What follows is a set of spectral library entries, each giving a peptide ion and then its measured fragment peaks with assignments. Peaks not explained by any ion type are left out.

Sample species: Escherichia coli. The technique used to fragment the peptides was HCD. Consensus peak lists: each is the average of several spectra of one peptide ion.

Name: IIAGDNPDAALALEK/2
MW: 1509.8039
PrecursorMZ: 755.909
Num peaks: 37
129.066 3 int(AG)
129.102 16 y1-H2O+
130.086 4 y1-NH3+
147.113 9 y1+
199.180 100 a2+
212.103 3 int(NP)
227.175 55 b2+
230.077 4 int(DN)
242.150 3 int(IAG)
244.092 6 int(AGD)
258.144 5 y2-H2O+
276.155 7 y2+
284.124 3 int(PDA)
287.099 4 int(GDN)
298.212 9 b3+
355.161 4 int(PDAA)
357.177 5 int(IAGD)
358.135 10 int(AGDN)
389.239 9 y3+
460.276 16 y4+
464.261 11 y9++
468.246 4 int(PDAAL)
470.261 4 b5+
521.279 3 y10++
539.282 11 int(PDAALA)
573.361 12 y5+
584.305 3 b6+
642.825 3 y13++
644.398 11 y6+
715.435 12 y7+
830.462 8 y8+
927.514 57 y9+
1041.557 13 y10+
1156.582 7 y11+
1213.605 21 y12+
1267.622 3 y13-NH3+
1284.643 47 y13+
Confidence in the match: very strong, 99%